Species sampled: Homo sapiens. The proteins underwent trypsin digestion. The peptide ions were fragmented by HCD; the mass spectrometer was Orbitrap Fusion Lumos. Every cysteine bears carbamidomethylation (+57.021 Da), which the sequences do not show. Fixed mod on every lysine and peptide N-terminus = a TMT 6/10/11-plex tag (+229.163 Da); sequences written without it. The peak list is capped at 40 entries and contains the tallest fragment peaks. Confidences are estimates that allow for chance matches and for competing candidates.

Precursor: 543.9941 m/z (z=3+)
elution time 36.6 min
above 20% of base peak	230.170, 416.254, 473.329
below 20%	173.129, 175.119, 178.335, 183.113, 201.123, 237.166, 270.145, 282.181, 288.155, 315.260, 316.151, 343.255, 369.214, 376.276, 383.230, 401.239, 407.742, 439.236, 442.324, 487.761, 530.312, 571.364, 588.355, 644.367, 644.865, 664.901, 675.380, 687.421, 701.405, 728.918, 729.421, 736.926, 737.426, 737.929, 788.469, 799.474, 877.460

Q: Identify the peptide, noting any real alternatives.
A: LVEIDNGKQR - very strong, 99%

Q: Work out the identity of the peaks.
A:
- y1, 175.119
- intact tag, 230.170
- a1, 315.260
- b1, 343.255
- y5-NH3++, 407.742
- y5++, 416.254
- b2, 442.324
- y7++, 530.312
- b3, 571.364
- y9++, 644.367
- y9++ M+1, 644.865
- b5, 799.474

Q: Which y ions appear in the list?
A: y1, y5, y7 and y9.